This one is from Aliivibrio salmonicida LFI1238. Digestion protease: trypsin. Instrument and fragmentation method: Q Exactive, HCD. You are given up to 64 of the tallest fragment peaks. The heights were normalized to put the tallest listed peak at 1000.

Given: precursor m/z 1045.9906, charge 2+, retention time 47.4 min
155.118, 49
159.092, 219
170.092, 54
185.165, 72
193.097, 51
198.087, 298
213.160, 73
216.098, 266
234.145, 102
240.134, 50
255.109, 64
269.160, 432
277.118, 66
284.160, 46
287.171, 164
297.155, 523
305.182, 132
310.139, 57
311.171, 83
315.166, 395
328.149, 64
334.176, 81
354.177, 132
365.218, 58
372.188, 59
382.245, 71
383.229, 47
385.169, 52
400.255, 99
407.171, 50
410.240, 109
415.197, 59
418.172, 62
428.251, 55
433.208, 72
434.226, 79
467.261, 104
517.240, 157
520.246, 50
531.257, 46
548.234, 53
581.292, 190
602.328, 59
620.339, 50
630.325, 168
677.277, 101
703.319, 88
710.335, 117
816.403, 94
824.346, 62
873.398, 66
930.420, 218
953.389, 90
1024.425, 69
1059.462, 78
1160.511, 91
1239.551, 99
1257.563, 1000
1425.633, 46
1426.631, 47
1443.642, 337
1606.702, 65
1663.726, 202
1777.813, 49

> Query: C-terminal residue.
K (lysine).

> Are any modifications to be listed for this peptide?
None to report.

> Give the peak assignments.
immonium W (159.092), int. VI-CO (185.165), b3-H2O (198.087), int. VI (213.160), b3 (216.098), y2 (234.145), int. EF (277.118), y3-H2O (287.171), b4-H2O (297.155), y3 (305.182), int. PTE-H2O (310.139), b4 (315.166), int. PTE (328.149), int. IGY (334.176), int. PTEG (385.169), a5 (400.255), int. GYW (407.171), b5-H2O (410.240), b5 (428.251), y4 (434.226), b6-H2O (467.261), int. PTEGY (548.234), y5 (581.292), b7-H2O (630.325), int. PTEGYE (677.277), y6 (710.335), b8-H2O (816.403), y7 (873.398), y8 (930.420), y9 (1059.462), y10 (1160.511), y11-H2O (1239.551), y11 (1257.563), y12-H2O (1425.633), y12-H2O M+1 (1426.631), y12 (1443.642), y13 (1606.702), y14 (1663.726)

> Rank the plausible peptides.
GGTVIGYWPTEGYEFEASK
Certainty: 99%
Alternative assignments: nothing close

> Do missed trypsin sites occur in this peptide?
Zero missed sites.

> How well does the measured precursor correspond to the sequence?
The computed m/z is 1045.9889; the error is therefore +1.6 ppm.

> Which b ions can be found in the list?
b3, b4 and b5.

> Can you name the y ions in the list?
y2, y3, y4, y5, y6, y7, y8, y9, y10, y11, y12, y13 and y14.